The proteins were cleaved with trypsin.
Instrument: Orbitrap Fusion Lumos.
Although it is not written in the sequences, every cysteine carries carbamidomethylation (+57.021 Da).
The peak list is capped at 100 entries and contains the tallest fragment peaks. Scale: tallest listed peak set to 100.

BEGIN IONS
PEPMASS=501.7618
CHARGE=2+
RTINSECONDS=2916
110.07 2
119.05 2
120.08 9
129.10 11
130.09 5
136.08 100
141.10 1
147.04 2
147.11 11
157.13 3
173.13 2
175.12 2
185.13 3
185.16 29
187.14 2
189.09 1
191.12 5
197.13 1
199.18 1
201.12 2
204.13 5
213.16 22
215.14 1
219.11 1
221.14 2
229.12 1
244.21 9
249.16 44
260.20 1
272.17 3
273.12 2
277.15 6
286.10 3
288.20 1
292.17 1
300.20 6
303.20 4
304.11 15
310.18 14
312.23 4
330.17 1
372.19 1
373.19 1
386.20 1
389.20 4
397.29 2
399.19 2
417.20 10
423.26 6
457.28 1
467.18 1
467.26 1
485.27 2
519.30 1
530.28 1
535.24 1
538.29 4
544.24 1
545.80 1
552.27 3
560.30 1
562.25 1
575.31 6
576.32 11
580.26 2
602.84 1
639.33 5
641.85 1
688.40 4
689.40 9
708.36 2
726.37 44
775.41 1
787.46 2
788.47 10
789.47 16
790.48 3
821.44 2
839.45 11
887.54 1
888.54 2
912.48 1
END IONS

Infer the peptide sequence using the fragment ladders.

The precursor ion at m/z 501.7618 carries charge 2+, so its neutral mass is 1001.509 Da.

Starting from water plus a proton (19.018), the y series reads from the C-terminus:
y1 147.11: +128.09 = K
y2 310.18: +163.07 = Y
y3 423.26: +113.08 = L/I
y4 538.29: +115.03 = D
y5 639.33: +101.04 = T
y6 726.37: +87.04 = S
y7 839.45: +113.08 = L/I
From the final y ion to the full peptide (MH+): 163.07 = Y

For the b series, read from the N-terminus and start from a proton (1.007):
b2 277.15: +276.14 = possibly L/I + Y (order not shown)
b? 580.26: +303.11 = residues not identified by this step
From: last b ion; to: whole peptide (MH+ - H2O); difference: 404.25 = residues not identified by this step

We match the spectrum to YLSTDLYK, calculated mass 1001.507 Da. The masses do not tell L from I, so that choice is not read from the ladders.

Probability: 99%
Identified fragments:
- y1-H2O, 129.10
- y1-NH3, 130.09
- Y immonium, 136.08
- y1, 147.11
- internal LS-CO, 173.13
- internal ST, 189.09
- internal LS, 201.12
- internal DL, 229.12
- a2, 249.16
- b2, 277.15
- internal STD-H2O, 286.10
- y2-H2O, 292.17
- internal STD, 304.11
- y2, 310.18
- internal TDL, 330.17
- internal LSTD, 417.20
- y3, 423.26
- y4, 538.29
- a5, 552.27
- b5-H2O, 562.25
- b5, 580.26
- y5, 639.33
- y6-H2O, 708.36
- y6, 726.37
- y7-H2O, 821.44
- y7, 839.45
Probable second peptide in the scan: IVVLGSGAVGK (2+), giving y2 204.13, b2 213.16, y3 303.20, b3 312.23, y7 575.31, y8 688.40, y9 787.46